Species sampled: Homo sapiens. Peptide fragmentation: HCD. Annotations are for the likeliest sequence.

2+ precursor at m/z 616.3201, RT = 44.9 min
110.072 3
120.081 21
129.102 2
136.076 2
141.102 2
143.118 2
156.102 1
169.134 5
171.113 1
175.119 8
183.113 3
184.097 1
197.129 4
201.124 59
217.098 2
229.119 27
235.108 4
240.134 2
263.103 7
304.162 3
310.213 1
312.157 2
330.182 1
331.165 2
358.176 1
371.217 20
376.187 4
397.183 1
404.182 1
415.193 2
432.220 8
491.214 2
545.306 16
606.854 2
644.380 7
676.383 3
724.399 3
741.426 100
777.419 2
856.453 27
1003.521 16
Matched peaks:
ion	m/z
y1	175.119
y2	304.162
y3	432.220
y4	545.306
y5	644.380
y6	741.426
y6^2	371.217
y7	856.453
y8	1003.521
b2	229.119
b3	376.187
b4	491.214
y3-17	415.193
y6-17	724.399
b3-18	358.176
a2	201.124
internal-PV-28	169.134
internal-PV	197.129
internal-FD-28	235.108
internal-FD	263.103
internal-PVI	310.213
internal-DPV	312.157
imm F	120.081
Leading candidate: DLFDPVIQER
Certainty: high
Other candidates: none
Modified residues: none
Calculated mass: 1230.6245 Da
Precursor mass error: +1.0 ppm
Share of listed intensity explained: 91%
Organism: Homo sapiens
Precursor neutral mass: 1230.626 Da
Order not fixed by the main ion series: D1-L2